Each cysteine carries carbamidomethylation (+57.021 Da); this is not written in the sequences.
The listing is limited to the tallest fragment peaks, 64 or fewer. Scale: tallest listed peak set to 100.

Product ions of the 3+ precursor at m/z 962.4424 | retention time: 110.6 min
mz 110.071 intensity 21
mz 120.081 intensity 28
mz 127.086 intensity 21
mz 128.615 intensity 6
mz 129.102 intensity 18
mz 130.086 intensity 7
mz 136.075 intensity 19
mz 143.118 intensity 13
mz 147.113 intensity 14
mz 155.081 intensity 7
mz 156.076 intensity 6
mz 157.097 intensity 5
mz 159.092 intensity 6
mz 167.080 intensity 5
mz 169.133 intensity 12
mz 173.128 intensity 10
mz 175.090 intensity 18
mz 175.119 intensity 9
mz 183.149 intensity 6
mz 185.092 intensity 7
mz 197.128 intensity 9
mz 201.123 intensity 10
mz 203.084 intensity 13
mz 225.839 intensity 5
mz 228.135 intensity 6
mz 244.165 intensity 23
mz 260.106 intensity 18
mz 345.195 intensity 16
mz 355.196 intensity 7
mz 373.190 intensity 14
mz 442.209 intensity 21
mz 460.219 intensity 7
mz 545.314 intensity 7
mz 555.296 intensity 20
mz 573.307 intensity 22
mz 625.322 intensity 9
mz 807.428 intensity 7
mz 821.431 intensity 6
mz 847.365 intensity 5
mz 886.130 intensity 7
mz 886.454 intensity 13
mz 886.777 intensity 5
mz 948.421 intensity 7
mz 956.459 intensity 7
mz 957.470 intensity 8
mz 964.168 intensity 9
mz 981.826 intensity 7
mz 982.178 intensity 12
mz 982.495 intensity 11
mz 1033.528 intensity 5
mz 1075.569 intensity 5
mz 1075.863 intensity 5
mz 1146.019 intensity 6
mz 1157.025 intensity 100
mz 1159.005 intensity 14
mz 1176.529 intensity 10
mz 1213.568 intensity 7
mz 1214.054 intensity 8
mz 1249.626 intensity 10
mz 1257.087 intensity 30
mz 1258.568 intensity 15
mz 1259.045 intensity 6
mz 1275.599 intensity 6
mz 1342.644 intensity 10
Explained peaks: 120.081: imm(F); 129.102: y1-18; 130.086: y1-17; 147.113: y1; 157.097: internal-PS-28; 167.080: internal-PS-18; 169.133: internal-PV-28; 173.128: internal-IS-28; 175.090: a2; 185.092: internal-PS; 197.128: internal-PV; 201.123: internal-IS; 203.084: b2; 244.165: y2; 260.106: b3; 345.195: a4; 355.196: y3-18; 373.190: b4; 442.209: b5-18; 460.219: b5; 545.314: a6; 555.296: b6-18; 573.307: b6; 847.365: y7; 948.421: y8; 956.459: p-18^3; 1157.025: y20^2; 1176.529: y10; 1213.568: y21^2; 1257.087: y22^2; 1258.568: y11-17; 1275.599: y11
Rank 1: AMGISIPSPVMENNFVDLTEDTEEPK, carrying a sodium ion in place of a proton (+21.982 Da) at an undetermined site [0.40]
Neutral mass: 2884.305 Da

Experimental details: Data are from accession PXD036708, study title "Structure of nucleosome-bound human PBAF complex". The sample was taken from Homo sapiens. Recorded for this sample: strain: Expi293F; material: purified recombinant PBAF complex bound to acetylated nucleosome; treatment: DSS cross-linking with ADP-BeF3. The protease used was trypsin. Instrument: Q Exactive, HCD.